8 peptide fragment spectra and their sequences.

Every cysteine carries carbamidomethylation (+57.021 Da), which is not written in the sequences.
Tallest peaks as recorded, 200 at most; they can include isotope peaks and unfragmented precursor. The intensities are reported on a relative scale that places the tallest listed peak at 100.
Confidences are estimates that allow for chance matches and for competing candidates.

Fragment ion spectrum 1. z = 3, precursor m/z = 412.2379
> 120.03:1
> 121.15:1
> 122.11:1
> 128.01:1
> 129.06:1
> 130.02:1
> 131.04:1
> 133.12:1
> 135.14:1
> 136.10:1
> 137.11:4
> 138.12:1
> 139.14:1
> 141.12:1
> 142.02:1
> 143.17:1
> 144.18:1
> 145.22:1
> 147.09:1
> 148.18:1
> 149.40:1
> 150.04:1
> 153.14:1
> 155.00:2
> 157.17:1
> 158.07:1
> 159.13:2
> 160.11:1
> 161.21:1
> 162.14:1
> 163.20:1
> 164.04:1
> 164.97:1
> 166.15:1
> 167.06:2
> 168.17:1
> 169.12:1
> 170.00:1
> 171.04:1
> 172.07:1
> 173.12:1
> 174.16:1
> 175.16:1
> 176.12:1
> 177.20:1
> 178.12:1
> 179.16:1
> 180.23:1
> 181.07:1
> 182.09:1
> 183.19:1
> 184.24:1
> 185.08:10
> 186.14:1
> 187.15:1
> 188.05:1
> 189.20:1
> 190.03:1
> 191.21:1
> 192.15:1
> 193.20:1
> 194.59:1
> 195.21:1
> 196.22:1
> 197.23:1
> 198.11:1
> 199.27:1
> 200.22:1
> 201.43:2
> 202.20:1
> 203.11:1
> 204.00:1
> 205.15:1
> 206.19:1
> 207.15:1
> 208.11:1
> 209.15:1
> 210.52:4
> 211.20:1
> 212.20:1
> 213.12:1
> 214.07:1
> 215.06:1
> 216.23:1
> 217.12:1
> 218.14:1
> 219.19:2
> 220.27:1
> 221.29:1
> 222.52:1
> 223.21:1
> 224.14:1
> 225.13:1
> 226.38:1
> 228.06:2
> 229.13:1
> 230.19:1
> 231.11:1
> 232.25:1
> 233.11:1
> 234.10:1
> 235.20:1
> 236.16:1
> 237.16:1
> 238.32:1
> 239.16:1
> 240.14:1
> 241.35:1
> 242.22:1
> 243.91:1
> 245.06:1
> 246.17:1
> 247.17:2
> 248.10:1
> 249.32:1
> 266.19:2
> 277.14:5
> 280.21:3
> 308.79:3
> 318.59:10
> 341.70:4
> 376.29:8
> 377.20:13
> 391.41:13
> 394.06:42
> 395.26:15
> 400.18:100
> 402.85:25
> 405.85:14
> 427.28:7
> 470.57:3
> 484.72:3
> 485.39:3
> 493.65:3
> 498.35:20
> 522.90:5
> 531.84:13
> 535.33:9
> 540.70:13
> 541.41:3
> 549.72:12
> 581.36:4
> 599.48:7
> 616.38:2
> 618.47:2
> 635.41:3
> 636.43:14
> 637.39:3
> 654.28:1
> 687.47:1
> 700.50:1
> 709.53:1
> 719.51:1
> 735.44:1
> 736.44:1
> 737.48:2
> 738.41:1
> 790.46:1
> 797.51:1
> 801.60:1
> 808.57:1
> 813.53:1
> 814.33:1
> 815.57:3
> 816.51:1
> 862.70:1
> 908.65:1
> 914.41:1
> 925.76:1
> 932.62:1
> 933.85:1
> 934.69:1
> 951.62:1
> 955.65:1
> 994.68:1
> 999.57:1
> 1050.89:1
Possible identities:
1. R[+10.0083]IFATTDK[+8.0142]EK[+8.0142] 99%
Backbone bonds with an ion: 7 of 9 | From protein: Glucose-6-phosphate isomerase (pgi, A6QFH3) | Order not shown by the fragments: R1-I2, K8-E9
Annotation: 498.35 b4, 636.43 y5, 531.84 b9-18^2, 540.70 b9^2, 535.33 y4, 427.28 b3, 599.48 b5, 581.36 b5-18, 137.11 y1-18, 815.57 b7, 637.39 y5 13C, 280.21 b2, 618.47 y5-18, 737.48 y6, 816.51 b7 13C, 738.41 y6 13C

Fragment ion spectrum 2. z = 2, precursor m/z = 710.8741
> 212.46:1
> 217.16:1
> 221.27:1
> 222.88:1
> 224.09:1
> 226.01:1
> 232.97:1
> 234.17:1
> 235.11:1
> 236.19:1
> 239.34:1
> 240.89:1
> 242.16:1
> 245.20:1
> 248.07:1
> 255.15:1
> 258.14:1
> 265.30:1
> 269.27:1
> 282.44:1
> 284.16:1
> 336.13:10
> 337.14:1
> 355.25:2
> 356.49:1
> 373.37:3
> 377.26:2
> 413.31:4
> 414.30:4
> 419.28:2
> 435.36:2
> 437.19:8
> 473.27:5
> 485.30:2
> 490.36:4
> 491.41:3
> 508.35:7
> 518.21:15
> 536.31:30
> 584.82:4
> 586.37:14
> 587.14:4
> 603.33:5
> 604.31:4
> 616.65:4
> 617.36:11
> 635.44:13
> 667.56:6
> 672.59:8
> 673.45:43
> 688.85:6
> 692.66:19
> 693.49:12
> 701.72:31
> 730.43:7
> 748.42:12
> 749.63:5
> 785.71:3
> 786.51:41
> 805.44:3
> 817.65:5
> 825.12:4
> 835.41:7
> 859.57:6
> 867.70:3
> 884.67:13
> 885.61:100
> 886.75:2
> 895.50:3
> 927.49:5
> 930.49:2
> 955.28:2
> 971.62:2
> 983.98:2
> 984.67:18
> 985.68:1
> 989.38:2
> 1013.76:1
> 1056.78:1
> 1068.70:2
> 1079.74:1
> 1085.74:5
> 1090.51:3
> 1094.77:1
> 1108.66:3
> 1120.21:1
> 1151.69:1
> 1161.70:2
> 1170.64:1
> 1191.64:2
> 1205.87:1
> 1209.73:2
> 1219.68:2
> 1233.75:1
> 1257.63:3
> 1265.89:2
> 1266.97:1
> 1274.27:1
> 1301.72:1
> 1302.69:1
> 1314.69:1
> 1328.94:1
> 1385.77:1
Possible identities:
1. YGDTVVLSTATASK[+8.0142] 99%
Backbone bonds with an ion: 10 of 13 | From protein: Polyribonucleotide nucleotidyltransferase (pnp, A6QGH3) | Order not shown by the fragments: G2-D3, A12-K14
Annotation: 885.61 y9, 673.45 y7, 786.51 y8, 701.72 prec-18^2, 536.31 b5, 984.67 y10, 518.21 b5-18, 586.37 y6, 635.44 b6, 748.42 b7, 617.36 b6-18, 336.13 b3, 437.19 b4, 730.43 b7-18, 508.35 a5, 835.41 b8, 1085.74 y11, 414.30 y4, 1108.66 b11, 867.70 y9-18, 1257.63 y13, 1090.51 b11-18, 886.75 y9 13C, 485.30 y5, 419.28 b4-18, 1161.70 b12-18, 985.68 y10 13C

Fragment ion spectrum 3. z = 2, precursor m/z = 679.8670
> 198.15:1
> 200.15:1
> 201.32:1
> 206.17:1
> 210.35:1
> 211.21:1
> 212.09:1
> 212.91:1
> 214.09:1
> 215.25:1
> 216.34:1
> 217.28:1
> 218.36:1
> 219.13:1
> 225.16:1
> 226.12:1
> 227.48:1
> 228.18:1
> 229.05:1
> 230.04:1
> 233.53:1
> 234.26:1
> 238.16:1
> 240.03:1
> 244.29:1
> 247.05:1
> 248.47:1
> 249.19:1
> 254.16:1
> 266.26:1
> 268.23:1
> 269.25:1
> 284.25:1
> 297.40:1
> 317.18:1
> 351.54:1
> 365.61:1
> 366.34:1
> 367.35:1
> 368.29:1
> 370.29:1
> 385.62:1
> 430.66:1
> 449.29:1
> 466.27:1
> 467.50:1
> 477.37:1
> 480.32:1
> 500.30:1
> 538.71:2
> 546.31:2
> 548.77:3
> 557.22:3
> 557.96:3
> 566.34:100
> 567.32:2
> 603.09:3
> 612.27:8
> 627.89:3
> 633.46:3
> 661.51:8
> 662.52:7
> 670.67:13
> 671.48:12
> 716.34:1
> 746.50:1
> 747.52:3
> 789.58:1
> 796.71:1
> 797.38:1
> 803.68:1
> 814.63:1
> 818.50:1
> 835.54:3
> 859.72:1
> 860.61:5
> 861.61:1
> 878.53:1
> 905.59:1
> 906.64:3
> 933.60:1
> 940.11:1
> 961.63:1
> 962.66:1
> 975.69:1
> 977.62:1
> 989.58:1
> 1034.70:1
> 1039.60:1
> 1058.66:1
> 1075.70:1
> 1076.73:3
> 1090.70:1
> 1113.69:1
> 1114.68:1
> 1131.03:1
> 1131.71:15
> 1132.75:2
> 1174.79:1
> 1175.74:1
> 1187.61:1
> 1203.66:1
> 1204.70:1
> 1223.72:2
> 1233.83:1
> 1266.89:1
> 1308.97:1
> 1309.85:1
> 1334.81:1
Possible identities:
1. NIPQAHQSLTNK[+8.0142] 85%
Backbone bonds with an ion: 5 of 11 | From protein: D-3-phosphoglycerate dehydrogenase (serA, A0A0H3KDB7) | Order not shown by the fragments: N1-I2, P3-Q4, Q7-N11
Annotation: 566.34 y10^2, 1131.71 y10, 670.67 prec-18^2, 661.51 b6, 633.46 a6, 835.54 y7, 603.09 b11^2, 906.64 y8, 1132.75 y10 13C

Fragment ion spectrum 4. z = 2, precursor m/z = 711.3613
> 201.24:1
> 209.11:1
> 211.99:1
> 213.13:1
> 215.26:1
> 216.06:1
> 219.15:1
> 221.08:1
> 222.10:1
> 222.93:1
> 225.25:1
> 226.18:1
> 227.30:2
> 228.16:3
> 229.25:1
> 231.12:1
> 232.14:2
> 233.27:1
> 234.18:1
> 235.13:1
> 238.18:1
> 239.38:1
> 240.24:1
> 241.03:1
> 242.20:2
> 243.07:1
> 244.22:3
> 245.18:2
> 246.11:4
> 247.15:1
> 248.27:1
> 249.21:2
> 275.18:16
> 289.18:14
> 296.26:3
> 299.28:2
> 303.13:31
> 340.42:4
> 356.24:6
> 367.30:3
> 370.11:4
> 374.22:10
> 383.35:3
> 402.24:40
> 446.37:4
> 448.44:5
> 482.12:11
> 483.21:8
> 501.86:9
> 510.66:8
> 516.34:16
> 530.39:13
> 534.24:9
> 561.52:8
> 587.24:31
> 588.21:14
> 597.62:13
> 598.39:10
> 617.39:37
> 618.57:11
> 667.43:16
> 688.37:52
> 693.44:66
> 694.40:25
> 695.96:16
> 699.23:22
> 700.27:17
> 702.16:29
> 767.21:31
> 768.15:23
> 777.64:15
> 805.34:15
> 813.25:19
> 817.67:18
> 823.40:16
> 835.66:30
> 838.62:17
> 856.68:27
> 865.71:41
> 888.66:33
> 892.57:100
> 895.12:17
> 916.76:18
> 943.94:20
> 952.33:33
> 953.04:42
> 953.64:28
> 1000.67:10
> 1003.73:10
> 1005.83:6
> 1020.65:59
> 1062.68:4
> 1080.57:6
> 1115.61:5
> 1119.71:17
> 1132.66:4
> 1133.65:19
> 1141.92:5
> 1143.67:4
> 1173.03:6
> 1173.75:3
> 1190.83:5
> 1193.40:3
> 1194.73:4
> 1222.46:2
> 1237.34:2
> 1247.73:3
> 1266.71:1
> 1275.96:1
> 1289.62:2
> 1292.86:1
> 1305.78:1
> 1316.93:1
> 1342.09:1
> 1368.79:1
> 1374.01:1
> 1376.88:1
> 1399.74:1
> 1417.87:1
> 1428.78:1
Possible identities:
1. [+26.0157]-EFVQGFATNIGGR 85%
Backbone bonds with an ion: 10 of 12 | Order not shown by the fragments: E1-F2, N9-I10
Annotation: 892.57 y9, 1020.65 y10, 688.37 y7, 402.24 y4 or b3, 617.39 y6, 587.24 b5, 303.13 b2, 835.66 y8, 702.16 prec-18^2, 1133.65 b10, 1119.71 y11, 516.34 y5, 275.18 a2, 805.34 b7, 588.21 b5 13C, 289.18 y3, 530.39 b4, 618.57 y6 13C, 374.22 a3, 1115.61 b10-18, 1190.83 b11, 1173.75 b11-17, 1247.73 b12, 232.14 y2

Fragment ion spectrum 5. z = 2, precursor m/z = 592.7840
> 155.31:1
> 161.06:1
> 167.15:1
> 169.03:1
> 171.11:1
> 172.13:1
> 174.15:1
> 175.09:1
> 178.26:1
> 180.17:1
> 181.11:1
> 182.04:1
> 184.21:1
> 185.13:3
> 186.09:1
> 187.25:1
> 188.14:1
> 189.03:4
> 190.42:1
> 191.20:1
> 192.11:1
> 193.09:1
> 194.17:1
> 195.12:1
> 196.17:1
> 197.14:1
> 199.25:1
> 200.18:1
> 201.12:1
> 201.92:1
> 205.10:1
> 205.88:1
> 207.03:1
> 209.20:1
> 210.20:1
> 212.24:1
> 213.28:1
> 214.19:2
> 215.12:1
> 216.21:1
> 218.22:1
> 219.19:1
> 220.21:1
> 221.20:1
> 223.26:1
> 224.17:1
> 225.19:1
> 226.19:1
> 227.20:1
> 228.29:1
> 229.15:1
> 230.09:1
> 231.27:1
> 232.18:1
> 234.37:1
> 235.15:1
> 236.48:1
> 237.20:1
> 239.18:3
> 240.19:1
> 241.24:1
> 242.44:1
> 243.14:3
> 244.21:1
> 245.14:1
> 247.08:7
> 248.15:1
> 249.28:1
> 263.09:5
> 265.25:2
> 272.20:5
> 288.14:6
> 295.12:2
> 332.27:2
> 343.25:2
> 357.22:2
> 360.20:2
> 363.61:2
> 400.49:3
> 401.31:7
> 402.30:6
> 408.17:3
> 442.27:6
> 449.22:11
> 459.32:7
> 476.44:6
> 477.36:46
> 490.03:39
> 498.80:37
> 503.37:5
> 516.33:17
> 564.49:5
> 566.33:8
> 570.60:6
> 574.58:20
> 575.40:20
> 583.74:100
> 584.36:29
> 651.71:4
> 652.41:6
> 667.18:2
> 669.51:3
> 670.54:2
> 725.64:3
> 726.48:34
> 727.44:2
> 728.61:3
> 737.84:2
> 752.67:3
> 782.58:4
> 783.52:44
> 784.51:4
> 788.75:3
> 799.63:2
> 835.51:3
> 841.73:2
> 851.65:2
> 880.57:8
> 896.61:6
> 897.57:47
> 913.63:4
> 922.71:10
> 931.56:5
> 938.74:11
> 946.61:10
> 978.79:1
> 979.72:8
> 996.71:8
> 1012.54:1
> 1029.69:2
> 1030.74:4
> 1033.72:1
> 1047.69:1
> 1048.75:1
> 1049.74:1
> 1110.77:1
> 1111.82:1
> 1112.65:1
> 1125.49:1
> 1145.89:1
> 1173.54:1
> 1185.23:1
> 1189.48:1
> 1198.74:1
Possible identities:
1. GMVNGPIDESR[+10.0083] 99%
Backbone bonds with an ion: 9 of 10 | From protein: Urease subunit beta (ureB, A6QJC9) | Order not shown by the fragments: P6-I7
Annotation: 583.74 prec-18^2, 897.57 y8, 783.52 y7, 490.03 y9-18^2, 498.80 y9^2, 726.48 y6, 516.33 y4, 449.22 y8^2, 979.72 y9-17, 880.57 y8-17, 996.71 y9, 459.32 b5, 401.31 y3, 896.61 b9-17, 652.41 b7-17, 402.30 b4, 442.27 b5-17, 288.14 b3, 272.20 y2, 564.49 y10^2, 784.51 b8, 913.63 b9, 189.03 b2, 185.13 y1, 669.51 b7, 727.44 y6 13C

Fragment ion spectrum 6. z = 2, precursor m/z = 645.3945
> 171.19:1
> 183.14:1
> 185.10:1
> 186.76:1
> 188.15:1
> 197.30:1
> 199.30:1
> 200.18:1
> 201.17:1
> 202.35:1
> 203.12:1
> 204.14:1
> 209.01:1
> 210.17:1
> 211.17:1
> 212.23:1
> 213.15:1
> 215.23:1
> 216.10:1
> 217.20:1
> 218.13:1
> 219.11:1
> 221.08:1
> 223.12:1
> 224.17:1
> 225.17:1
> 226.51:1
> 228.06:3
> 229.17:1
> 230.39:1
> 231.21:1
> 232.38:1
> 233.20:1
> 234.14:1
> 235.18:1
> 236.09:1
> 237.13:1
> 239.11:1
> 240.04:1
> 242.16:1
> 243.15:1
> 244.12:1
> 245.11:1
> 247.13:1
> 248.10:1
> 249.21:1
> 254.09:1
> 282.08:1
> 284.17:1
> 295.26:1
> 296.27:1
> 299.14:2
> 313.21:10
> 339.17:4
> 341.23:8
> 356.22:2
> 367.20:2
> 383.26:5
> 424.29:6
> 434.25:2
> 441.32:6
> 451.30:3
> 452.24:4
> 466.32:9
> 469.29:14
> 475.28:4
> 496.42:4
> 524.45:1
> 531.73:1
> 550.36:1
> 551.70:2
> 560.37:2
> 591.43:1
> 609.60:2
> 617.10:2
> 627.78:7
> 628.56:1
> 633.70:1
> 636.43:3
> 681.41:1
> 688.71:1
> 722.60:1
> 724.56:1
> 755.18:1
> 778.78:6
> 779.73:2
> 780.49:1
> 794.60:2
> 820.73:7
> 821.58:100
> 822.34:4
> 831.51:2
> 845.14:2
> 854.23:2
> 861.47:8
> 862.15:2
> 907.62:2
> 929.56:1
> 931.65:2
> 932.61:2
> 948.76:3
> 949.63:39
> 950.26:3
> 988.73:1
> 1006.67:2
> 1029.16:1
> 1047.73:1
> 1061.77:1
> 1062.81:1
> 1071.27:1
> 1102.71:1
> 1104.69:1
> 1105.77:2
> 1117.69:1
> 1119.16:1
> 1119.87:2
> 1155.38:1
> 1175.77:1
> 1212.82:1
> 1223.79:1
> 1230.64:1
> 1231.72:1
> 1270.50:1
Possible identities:
1. GLGIQPDLIVVR[+10.0083] 99%
Backbone bonds with an ion: 6 of 11 | From protein: CTP synthase (pyrG, A6QIX1) | Order not shown by the fragments: G1-L2, P6-L8, V10-R12
Annotation: 821.58 y7, 949.63 y8, 469.29 b5, 313.21 a4, 466.32 y8-18^2, 341.23 b4, 441.32 a5, 383.26 y3, 475.28 y8^2, 496.42 y4, 452.24 b5-17, 228.06 b3, 636.43 prec-18^2, 451.30 b5-18, 932.61 y8-17, 907.62 b9, 560.37 y10^2

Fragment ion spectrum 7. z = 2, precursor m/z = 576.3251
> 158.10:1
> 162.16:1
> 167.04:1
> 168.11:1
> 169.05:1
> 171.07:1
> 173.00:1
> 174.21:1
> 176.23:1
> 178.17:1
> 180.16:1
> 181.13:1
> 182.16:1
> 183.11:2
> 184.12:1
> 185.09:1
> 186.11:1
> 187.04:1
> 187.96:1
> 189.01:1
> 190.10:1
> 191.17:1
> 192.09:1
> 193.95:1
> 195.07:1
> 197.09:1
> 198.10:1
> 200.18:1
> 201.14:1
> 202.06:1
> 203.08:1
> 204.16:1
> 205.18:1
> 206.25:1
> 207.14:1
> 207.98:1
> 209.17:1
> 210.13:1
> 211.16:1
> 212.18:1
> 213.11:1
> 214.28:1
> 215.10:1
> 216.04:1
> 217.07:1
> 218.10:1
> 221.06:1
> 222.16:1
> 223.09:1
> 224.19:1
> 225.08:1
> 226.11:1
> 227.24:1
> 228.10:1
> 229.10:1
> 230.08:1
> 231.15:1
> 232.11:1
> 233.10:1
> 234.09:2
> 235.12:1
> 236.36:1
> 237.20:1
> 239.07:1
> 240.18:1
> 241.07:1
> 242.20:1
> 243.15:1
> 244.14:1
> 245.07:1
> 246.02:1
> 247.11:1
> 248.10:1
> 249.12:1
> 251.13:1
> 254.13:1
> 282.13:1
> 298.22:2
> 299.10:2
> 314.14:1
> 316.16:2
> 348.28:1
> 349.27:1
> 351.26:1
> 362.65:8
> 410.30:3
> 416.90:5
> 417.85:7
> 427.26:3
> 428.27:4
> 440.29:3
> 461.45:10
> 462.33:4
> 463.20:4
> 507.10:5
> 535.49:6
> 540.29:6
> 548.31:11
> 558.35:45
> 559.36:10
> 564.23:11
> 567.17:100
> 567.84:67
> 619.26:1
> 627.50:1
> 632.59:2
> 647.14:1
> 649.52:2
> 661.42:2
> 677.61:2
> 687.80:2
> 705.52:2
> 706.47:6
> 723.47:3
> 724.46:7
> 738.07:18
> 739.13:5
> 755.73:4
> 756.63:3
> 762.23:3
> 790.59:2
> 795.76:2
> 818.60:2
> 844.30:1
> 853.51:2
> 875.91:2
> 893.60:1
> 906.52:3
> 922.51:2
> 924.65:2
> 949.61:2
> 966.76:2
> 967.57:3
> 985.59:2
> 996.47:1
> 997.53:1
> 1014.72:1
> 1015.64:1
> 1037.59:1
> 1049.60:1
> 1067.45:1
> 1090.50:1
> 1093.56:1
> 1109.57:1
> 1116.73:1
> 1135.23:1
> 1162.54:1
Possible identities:
1. QVAEPYIR[+10.0083]R[+10.0083] 99%
Backbone bonds with an ion: 3 of 8 | From protein: Uridylate kinase (pyrH, A6QGF8) | Order not shown by the fragments: Q1-A3, P5-R8
Annotation: 567.17 prec-18^2, 362.65 y5^2, 724.46 y5, 706.47 y5-18, 507.10 b5-18, 428.27 b4, 906.52 y7-18, 967.57 b8, 427.26 y6^2, 410.30 b4-18, 299.10 b3

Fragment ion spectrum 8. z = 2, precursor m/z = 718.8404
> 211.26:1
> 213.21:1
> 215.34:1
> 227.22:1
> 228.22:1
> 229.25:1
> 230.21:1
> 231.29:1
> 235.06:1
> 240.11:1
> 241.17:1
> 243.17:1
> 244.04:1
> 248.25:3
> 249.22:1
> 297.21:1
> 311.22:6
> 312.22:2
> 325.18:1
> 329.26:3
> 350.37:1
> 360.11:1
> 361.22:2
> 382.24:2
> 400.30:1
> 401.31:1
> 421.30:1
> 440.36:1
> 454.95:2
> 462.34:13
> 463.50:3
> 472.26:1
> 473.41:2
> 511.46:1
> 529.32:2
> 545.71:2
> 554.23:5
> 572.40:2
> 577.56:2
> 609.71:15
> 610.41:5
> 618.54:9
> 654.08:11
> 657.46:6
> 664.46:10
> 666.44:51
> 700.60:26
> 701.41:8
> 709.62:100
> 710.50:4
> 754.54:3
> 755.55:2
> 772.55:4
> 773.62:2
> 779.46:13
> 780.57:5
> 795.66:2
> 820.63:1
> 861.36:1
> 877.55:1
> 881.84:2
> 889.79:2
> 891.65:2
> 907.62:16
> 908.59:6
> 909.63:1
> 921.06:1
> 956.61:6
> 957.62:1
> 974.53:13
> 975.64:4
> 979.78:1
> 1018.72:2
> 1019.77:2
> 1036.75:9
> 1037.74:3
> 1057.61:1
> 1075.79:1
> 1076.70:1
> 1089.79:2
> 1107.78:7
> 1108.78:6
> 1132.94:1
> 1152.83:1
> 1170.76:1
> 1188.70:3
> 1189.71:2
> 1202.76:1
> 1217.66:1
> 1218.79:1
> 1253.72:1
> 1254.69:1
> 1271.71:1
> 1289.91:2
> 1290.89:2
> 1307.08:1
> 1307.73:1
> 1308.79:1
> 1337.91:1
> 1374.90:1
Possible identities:
1. EAQAEKDSDTLTK selected as M+1 85%
Backbone bonds with an ion: 9 of 12 | From protein: Uncharacterized protein (NWMN_1631, A0A0H3KH29) | Order not shown by the fragments: S8-D9, T10-L11, T12-K13
Annotation: 709.62 prec-18^2, 907.62 y8, 609.71 y11-18^2, 462.34 y4, 974.53 b9, 779.46 y7, 654.08 y12^2, 664.46 y6, 1036.75 y9, 618.54 y11^2, 1107.78 y10, 657.46 b6, 311.22 b3-18, 956.61 b9-18, 908.59 y8 13C, 1108.78 y10 13C, 780.57 y7 13C, 772.55 b7, 975.64 b9 13C, 248.25 y2, 754.54 b7-18, 463.50 y4 13C, 1188.70 b11, 329.26 b3, 1037.74 y9 13C, 529.32 b5, 1018.72 y9-18, 382.24 b4-18, 1189.71 b11 13C, 773.62 b7 13C, 957.62 b9-18 13C

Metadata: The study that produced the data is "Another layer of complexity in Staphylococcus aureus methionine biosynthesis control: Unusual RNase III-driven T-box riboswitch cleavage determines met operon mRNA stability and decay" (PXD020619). The sample was obtained from Staphylococcus aureus subsp. aureus str. Newman. The proteins underwent trypsin digestion. Low-resolution MS/MS; allow 0.5 m/z on fragment masses.